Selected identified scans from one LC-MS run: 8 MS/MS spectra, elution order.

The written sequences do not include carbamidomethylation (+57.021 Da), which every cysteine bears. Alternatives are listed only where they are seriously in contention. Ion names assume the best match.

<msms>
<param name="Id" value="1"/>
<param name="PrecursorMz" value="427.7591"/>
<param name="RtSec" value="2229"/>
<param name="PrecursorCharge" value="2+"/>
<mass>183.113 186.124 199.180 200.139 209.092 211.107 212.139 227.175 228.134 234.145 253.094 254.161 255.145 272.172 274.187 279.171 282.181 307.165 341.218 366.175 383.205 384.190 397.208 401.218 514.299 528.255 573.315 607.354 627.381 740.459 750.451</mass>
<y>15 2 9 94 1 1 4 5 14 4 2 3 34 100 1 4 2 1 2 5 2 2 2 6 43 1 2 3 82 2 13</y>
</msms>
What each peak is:
* 272.17 = y2 +PR
* 401.22 = y3 +E
* 514.30 = y4 +L
* 627.38 = y5 +I
* 740.46 = y6 +I
* 228.13 = b2 +NI
* 341.22 = b3 +I
* 254.16 = y2-H2O
* 255.15 = y2-NH3
* 383.21 = y3-H2O
* 384.19 = y3-NH3
* 211.11 = b2-NH3
* 200.14 = a2
* 199.18 = II-CO internal
* 227.18 = II internal
Putative peptide: NIILEPR
Certainty: 99%

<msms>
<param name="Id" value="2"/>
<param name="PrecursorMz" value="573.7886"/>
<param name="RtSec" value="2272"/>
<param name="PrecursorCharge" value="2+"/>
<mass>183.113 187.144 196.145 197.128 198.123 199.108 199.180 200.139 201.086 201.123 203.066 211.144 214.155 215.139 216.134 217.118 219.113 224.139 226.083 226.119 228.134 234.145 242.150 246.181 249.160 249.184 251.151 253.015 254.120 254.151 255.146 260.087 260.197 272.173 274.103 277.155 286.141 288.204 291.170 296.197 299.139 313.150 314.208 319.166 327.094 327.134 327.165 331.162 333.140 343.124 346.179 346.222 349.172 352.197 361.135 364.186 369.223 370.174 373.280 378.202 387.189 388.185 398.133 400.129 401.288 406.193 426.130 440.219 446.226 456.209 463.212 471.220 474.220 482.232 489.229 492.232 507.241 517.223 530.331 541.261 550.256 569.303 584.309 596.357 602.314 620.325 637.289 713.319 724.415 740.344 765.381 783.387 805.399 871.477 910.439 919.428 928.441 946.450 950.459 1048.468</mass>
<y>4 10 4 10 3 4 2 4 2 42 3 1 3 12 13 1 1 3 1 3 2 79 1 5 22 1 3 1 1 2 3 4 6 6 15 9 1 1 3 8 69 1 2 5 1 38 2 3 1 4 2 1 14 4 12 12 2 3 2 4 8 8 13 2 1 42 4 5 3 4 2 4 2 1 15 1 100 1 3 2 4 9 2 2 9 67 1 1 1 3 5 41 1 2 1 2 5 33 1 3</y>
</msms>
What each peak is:
* 234.15 = y2 +SK
* 349.17 = y3 +D
* 406.19 = y4 +G
* 507.24 = y5 +T
* 254.12 = y5(2+)
* 620.33 = y6 +I
* 783.39 = y7 +Y
* 946.45 = y8 +Y
* 201.12 = b2 +SI
* 364.19 = b3 +Y
* 216.13 = y2-H2O
* 217.12 = y2-NH3
* 331.16 = y3-H2O
* 388.19 = y4-H2O
* 489.23 = y5-H2O
* 602.31 = y6-H2O
* 765.38 = y7-H2O
* 928.44 = y8-H2O
* 183.11 = b2-H2O
* 346.18 = b3-H2O
* 187.14 = IT-CO internal
* 197.13 = IT-H2O internal
* 203.07 = DS internal
* 215.14 = IT internal
* 249.16 = IY-CO internal
* 260.09 = GDS internal
* 274.10 = TGD internal
* 277.16 = IY internal
* 299.14 = YY-CO internal
* 327.13 = YY internal
* 361.14 = TGDS internal
* 378.20 = YIT internal
* 387.19 = ITGD internal
* 440.22 = IYY internal
* 541.26 = YYIT internal
Putative peptide: SIYYITGDSK
Certainty: 99%

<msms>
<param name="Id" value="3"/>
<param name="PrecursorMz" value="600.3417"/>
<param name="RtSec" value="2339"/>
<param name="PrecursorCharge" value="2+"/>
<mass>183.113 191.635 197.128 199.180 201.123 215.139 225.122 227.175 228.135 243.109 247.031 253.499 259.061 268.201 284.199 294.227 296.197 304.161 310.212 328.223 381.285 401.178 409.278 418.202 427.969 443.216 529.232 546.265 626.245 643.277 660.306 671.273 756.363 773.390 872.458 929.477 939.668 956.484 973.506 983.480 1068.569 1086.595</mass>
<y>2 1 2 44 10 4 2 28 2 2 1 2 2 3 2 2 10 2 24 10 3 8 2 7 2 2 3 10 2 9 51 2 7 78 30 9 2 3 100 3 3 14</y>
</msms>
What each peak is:
* 304.16 = y2 +ER
* 418.20 = y3 +N
* 546.27 = y4 +Q
* 660.31 = y5 +N
* 773.39 = y6 +L
* 872.46 = y7 +V
* 973.51 = y8 +T
* 1086.60 = y9 +L
* 227.18 = b2 +IL
* 328.22 = b3 +T
* 401.18 = y3-NH3
* 529.23 = y4-NH3
* 643.28 = y5-NH3
* 756.36 = y6-NH3
* 956.48 = y8-NH3
* 1068.57 = y9-H2O
* 310.21 = b3-H2O
* 409.28 = b4-H2O
* 199.18 = a2
* 183.11 = TV-H2O internal
* 197.13 = LT-H2O internal
* 201.12 = TV internal
* 215.14 = LT internal
* 228.14 = LN internal
* 243.11 = NQ internal
Putative peptide: ILTVLNQNER
Certainty: 99%

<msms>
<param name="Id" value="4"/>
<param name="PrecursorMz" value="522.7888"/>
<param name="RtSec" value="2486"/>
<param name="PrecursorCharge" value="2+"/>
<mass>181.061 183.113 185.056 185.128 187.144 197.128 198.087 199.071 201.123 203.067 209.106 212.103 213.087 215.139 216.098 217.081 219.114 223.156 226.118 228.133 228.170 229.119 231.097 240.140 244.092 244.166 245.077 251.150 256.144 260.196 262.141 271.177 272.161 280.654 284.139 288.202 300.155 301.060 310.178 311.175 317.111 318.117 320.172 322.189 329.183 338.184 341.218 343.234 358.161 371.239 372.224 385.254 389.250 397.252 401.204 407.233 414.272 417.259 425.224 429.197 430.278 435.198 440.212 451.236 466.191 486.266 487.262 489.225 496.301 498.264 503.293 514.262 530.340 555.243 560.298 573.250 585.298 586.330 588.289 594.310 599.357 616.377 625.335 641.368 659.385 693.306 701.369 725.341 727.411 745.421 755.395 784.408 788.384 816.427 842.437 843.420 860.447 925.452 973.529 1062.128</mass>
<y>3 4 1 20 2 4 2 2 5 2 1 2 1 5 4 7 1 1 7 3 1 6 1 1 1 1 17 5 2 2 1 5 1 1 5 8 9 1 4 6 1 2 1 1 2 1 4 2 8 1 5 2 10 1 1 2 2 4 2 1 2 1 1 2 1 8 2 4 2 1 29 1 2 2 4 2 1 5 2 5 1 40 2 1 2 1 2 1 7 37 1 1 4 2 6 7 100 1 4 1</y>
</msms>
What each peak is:
* 288.20 = y2 +LR
* 389.25 = y3 +T
* 503.29 = y4 +N
* 616.38 = y5 +L
* 745.42 = y6 +E
* 860.45 = y7 +D
* 973.53 = y8 +L
* 185.13 = b2 +AL
* 300.16 = b3 +D
* 429.20 = b4 +E
* 271.18 = y2-NH3
* 371.24 = y3-H2O
* 372.22 = y3-NH3
* 486.27 = y4-NH3
* 599.36 = y5-NH3
* 727.41 = y6-H2O
* 842.44 = y7-H2O
* 843.42 = y7-NH3
* 272.16 = a3
* 401.20 = a4
* 187.14 = TL-CO internal
* 197.13 = TL-H2O internal
* 198.09 = NT-H2O internal
* 201.12 = LD-CO internal
* 215.14 = TL internal
* 216.10 = NT internal
* 217.08 = DE-CO internal
* 228.13 = LN internal
* 229.12 = LD internal
* 245.08 = DE internal
* 329.18 = LNT internal
* 358.16 = LDE internal
Putative peptide: ALDELNTLR
Certainty: 99%

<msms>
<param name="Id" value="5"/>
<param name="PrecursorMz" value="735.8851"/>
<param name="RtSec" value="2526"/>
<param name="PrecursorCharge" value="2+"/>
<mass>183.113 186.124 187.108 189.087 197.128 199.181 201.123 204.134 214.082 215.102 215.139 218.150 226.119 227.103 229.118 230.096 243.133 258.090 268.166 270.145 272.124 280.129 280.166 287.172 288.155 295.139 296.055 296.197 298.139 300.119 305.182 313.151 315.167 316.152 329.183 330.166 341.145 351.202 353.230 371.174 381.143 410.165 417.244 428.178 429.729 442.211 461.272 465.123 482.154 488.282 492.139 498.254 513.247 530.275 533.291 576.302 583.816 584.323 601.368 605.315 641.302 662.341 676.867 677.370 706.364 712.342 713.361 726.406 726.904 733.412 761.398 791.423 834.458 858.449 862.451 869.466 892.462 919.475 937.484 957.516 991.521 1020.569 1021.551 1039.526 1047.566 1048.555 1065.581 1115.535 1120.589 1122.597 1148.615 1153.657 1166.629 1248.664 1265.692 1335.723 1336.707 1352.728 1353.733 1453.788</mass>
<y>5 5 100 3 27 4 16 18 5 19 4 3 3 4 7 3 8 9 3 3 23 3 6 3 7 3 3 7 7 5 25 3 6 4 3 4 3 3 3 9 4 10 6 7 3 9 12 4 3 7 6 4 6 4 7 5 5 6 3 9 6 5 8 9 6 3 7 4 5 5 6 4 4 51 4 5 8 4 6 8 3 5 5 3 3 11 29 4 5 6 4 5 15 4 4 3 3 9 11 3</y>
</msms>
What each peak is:
* 218.15 = y2 +AK
* 417.24 = y4 +AQ
* 488.28 = y5 +A
* 601.37 = y6 +I
* 761.40 = y7 +C
* 858.45 = y8 +P
* 429.73 = y8(2+)
* 957.52 = y9 +V
* 189.09 = b2 +ST
* 201.12 = y2-NH3
* 329.18 = y3-NH3
* 300.12 = b3-H2O
Putative peptide: STEPVVPCIAAQAK
Certainty: 99%

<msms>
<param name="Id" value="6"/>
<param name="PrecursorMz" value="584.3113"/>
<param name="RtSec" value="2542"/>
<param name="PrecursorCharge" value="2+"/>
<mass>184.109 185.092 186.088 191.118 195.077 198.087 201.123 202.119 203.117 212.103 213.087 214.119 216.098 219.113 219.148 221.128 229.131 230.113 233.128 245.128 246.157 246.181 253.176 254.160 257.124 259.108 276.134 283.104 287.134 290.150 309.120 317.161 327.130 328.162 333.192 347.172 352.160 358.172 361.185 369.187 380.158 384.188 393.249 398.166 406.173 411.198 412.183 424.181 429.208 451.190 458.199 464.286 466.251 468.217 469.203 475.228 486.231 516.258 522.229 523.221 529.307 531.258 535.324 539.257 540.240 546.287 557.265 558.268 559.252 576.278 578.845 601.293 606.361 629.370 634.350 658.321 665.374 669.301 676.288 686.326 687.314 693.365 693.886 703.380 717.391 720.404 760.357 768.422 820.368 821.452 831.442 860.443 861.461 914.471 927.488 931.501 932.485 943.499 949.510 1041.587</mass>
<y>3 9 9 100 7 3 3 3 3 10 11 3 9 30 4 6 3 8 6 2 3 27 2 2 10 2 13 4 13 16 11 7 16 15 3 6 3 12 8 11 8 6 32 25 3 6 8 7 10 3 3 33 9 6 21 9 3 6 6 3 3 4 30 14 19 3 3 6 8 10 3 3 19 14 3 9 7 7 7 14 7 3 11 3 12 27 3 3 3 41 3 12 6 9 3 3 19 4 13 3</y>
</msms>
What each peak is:
* 246.18 = y2 +VK
* 393.25 = y3 +F
* 464.29 = y4 +A
* 535.32 = y5 +A
* 606.36 = y6 +A
* 720.40 = y7 +N
* 821.45 = y8 +T
* 949.51 = y9 +Q
* 219.11 = b2 +AF
* 347.17 = b3 +Q
* 703.38 = y7-NH3
* 931.50 = y9-H2O
* 932.49 = y9-NH3
* 466.25 = y9-H2O(2+)
* 686.33 = b7-H2O
* 687.31 = b7-NH3
* 191.12 = a2
* 186.09 = NA internal
* 198.09 = TN-H2O internal
* 202.12 = QT-CO internal
* 212.10 = QT-H2O internal
* 214.12 = AAA internal
* 216.10 = TN internal
* 230.11 = QT internal
* 257.12 = NAA internal
* 276.13 = FQ internal
* 287.13 = TNA internal
* 290.15 = AAF internal
* 328.16 = NAAA internal
* 358.17 = TNAA internal
* 361.19 = AAAF internal
Putative peptide: AFQTNAAAFVK
Certainty: 99%

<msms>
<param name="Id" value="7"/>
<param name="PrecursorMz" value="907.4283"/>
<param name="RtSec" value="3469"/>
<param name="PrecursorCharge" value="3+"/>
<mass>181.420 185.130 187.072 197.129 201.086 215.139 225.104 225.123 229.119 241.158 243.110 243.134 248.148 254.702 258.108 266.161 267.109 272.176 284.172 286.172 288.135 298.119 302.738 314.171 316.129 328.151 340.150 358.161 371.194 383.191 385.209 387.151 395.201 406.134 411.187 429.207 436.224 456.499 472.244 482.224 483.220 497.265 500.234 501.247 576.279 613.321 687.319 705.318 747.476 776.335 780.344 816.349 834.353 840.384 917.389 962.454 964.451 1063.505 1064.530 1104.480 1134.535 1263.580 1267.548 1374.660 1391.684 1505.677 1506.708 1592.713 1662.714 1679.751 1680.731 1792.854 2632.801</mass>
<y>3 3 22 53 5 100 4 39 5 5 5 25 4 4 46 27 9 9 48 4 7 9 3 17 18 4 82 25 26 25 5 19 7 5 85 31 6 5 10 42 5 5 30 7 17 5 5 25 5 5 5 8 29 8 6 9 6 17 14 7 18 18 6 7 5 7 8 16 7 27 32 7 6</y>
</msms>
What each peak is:
* 284.17 = y2 +HK
* 576.28 = y4 +YE
* 705.32 = y5 +E
* 834.35 = y6 +E
* 962.45 = y7 +K
* 1063.51 = y8 +T
* 1134.54 = y9 +A
* 1263.58 = y10 +E
* 1505.68 = y12 +NQ
* 1592.71 = y13 +S
* 1679.75 = y14 +S
* 840.38 = y14(2+)
* 1792.85 = y15 +L
* 243.13 = b2 +EI
* 358.16 = b3 +D
* 500.23 = b5 +AA
* 613.32 = b6 +L
* 266.16 = y2-H2O
* 395.20 = y3-H2O
* 687.32 = y5-H2O
* 816.35 = y6-H2O
* 1662.71 = y14-NH3
* 225.12 = b2-H2O
* 340.15 = b3-H2O
* 411.19 = b4-H2O
* 482.22 = b5-H2O
* 215.14 = a2
* 185.13 = AL internal
* 187.07 = DA internal
* 201.09 = EA internal
* 229.12 = ID internal
* 243.11 = NQ internal
* 258.11 = QE internal
* 267.11 = EH internal
* 288.14 = EW-CO internal
* 298.12 = EW-H2O internal
* 314.17 = ALE internal
* 316.13 = EW internal
* 371.19 = IDAA internal
* 385.21 = AALE internal
Putative peptide: EIDAALEWLSSNQEATKEEYEHK
Certainty: 99%

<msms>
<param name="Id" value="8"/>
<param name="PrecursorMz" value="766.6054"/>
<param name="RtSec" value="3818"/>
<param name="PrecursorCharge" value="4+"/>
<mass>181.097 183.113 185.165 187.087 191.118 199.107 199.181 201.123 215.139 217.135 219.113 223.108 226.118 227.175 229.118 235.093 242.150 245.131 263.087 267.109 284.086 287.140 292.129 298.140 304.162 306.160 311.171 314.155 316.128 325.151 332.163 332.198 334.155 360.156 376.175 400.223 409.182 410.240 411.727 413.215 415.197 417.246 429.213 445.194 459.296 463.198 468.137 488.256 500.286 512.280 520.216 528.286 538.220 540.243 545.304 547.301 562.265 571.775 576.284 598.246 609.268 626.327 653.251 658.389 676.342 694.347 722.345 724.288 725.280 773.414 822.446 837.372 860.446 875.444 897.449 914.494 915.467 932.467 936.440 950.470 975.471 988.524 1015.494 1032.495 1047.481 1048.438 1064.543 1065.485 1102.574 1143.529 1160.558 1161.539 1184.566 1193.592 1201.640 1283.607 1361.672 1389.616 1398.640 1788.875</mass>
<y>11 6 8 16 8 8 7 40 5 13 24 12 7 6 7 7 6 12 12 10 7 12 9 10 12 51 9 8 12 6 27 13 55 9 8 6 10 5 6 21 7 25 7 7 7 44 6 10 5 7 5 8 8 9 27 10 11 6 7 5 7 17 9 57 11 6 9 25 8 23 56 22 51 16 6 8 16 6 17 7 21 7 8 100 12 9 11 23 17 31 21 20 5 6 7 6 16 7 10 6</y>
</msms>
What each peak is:
* 304.16 = y2 +ER
* 417.25 = y3 +L
* 545.30 = y4 +Q
* 658.39 = y5 +L
* 773.41 = y6 +D
* 860.45 = y7 +S
* 975.47 = y8 +D
* 1032.50 = y9 +G
* 1160.56 = y10 +Q
* 334.16 = b2 +FW
* 463.20 = b3 +E
* 562.27 = b4 +V
* 1283.61 = b11
* 1398.64 = b12 +D
* 400.22 = y3-NH3
* 1143.53 = y10-NH3
* 571.78 = y10-H2O(2+)
* 306.16 = a2
* 409.18 = HGVD internal
* 415.20 = WEV internal
* 528.29 = WEVI internal
Putative peptide: FWEVIADEHGVDPTGSYQGDSDLQLER
Certainty: 99%
Another precursor seems to contribute: FALVNLSEAEAQIK, 2+, precursor 766.92. Ions: b2 219.11, b3 332.20, y4 459.30, y8 875.44, y9 988.52, y10 1102.57, y11 1201.64

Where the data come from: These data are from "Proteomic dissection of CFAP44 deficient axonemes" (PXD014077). The sample is from Leishmania mexicana MHOM/GT/2001/U1103. Experimental condition: strain: MHOM/GT/2001/U1103 Cas9 T7; material: flagellar skeletons (axonemes) of promastigotes; genotype: parental (Cas9 T7); extract: detergent- and salt-insoluble flagellar skeleton fraction. Protease for the digest: trypsin. Tandem mass spectra were obtained on Q Exactive by means of HCD fragmentation.